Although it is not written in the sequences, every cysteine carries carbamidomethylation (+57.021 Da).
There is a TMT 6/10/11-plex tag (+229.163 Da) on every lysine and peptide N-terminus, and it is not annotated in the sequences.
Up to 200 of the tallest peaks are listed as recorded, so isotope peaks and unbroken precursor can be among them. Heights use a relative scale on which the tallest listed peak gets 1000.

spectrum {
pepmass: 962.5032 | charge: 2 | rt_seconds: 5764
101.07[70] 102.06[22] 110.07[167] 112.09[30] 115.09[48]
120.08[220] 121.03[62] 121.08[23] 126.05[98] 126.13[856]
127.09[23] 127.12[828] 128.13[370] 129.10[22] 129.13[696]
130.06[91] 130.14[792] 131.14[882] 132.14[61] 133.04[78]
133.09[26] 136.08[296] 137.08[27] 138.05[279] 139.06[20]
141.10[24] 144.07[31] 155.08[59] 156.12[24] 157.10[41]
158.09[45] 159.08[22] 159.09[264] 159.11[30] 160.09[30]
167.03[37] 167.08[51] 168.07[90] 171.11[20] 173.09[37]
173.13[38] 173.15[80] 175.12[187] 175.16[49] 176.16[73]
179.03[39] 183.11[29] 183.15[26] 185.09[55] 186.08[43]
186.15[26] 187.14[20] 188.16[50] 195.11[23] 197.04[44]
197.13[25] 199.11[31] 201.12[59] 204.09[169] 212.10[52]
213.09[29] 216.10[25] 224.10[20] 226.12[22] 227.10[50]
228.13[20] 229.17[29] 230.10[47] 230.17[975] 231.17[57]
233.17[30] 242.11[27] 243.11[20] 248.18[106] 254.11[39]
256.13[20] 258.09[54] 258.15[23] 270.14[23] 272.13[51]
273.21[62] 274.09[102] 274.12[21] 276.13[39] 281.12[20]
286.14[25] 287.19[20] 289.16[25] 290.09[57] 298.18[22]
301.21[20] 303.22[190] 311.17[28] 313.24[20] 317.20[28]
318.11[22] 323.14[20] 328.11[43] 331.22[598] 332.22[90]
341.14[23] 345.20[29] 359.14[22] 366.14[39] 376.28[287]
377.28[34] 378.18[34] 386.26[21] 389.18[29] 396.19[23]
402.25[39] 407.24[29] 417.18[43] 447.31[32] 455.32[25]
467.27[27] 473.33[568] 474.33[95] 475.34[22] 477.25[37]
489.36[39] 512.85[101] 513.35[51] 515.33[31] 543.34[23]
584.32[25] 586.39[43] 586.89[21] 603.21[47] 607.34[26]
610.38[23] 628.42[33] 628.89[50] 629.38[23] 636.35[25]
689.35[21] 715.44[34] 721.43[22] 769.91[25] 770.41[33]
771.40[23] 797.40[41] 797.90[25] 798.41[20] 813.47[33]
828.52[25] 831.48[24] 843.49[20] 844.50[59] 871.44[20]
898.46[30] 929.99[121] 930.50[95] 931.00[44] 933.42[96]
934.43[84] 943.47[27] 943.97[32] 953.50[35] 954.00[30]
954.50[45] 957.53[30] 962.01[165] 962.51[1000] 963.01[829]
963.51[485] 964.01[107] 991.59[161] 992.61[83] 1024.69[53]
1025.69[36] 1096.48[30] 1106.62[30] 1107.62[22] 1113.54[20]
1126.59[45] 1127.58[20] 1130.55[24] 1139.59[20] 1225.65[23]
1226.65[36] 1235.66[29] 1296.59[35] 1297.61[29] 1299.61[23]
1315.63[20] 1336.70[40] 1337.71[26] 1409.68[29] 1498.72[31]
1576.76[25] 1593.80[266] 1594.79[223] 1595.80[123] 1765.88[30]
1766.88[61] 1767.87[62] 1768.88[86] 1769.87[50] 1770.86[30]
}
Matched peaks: 175.12 is y1, 289.16 is y2, 402.25 is y3, 515.33 is y4, 628.42 is y5, 715.44 is y6, 828.52 is y7, 991.59 is y8, 1106.62 is y9, 1235.66 is y10, 933.42 is b6, 1096.48 is b7, 1296.59 is b9, 1409.68 is b10, 158.09 is y1-17, 272.13 is y2-17, 953.50 is p-18(2+), 102.06 is immonium E, 112.09 is immonium R-17, 133.04 is immonium C(cam), 136.08 is immonium Y, 230.17 is tag ion, 126.13 is tag reporter, 127.12 is tag reporter, 128.13 is tag reporter, 129.13 is tag reporter, 130.14 is tag reporter, 131.14 is tag reporter, 132.14 is tag reporter isotope, 137.08 is immonium Y isotope, 231.17 is tag ion isotope, 954.00 is p-18(2+) isotope, 954.50 is p-18(2+) 2nd isotope, 992.61 is y8 isotope, 1107.62 is y9 isotope
Candidates, best first:
#1 MPCAEDYLSLILNR: 90%
Mods: only the fixed ones | Chemical formula: C81[13C]4H139N20[15N]O25S2 | Monoisotopic mass: 1922.9797 Da | Explained intensity: 38% | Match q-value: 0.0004 | Taxon: Bos taurus | Measured neutral mass: 1922.992 Da

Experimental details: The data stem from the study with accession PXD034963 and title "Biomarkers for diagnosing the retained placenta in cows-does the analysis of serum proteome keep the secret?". The origin of the sample is Bos taurus. For digestion, trypsin was used. Tandem mass spectra were obtained on Q Exactive.